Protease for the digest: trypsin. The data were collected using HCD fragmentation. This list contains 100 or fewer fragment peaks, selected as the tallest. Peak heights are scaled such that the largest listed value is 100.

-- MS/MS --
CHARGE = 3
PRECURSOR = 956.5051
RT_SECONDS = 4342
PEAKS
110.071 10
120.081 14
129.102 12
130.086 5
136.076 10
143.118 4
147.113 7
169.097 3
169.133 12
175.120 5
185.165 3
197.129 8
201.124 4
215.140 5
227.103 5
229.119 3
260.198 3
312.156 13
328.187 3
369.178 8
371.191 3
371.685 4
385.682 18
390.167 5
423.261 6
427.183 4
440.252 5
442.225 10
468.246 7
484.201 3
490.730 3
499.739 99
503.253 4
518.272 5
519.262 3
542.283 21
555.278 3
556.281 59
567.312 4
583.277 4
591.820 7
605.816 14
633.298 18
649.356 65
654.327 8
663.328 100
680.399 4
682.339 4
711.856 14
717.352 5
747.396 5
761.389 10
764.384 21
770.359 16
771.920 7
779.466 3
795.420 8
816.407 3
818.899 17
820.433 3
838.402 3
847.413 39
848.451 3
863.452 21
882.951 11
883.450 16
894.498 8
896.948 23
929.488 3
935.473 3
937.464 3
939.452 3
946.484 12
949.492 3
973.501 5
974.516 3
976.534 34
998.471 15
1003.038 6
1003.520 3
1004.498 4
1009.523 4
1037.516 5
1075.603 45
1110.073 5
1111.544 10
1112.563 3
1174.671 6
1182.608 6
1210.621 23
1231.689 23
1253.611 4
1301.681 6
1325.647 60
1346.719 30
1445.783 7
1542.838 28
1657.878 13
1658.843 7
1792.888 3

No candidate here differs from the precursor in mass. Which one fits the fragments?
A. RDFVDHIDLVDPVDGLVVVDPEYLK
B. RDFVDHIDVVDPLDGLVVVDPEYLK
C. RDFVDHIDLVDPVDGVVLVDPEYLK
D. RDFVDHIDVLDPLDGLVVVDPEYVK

Chosen: C (RDFVDHIDLVDPVDGVVLVDPEYLK).

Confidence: 90%
Fragment matches: 663.33 -> b11++; 499.74 -> b8++; 649.36 -> y5; 1325.65 -> b11; 556.28 -> b9++; 1075.60 -> y9; 847.41 -> b15++; 976.53 -> y8; 1346.72 -> y12; 1542.84 -> y14; 1231.69 -> y11; 1210.62 -> b10; 896.95 -> b16++; 863.45 -> y7; 764.38 -> y6; 385.68 -> b6++; 633.30 -> b5; 818.90 -> b14++; 883.45 -> b7; 770.36 -> b6; 998.47 -> b8; 120.08 -> F immonium; 711.86 -> b12++; 605.82 -> b10++; 1657.88 -> y15; 312.16 -> VDP internal; 946.48 -> b17++; 129.10 -> y1-H2O; 169.13 -> PV-CO internal; 1111.54 -> b9; 110.07 -> H immonium; 761.39 -> b13++; 136.08 -> Y immonium; 442.23 -> b7++; 369.18 -> PVDG internal; 654.33 -> b11-H2O++; 197.13 -> PV internal; 468.25 -> PVDGV internal; 147.11 -> y1; 1445.78 -> y13; 771.92 -> y14++; 423.26 -> y3; 1174.67 -> y10; 390.17 -> PEY internal; 1110.07 -> b20++; 227.10 -> PE internal; 518.27 -> b4; 130.09 -> y1-NH3; 427.18 -> DPVD internal; 201.12 -> ID-CO internal; 503.25 -> PEYL internal; 567.31 -> PVDGVV internal; 260.20 -> y2; 490.73 -> b8-H2O++; 229.12 -> ID internal; 820.43 -> y15-H2O++; 371.19 -> VDGV internal; 838.40 -> b15-H2O++; 1792.89 -> b16; 328.19 -> DLV internal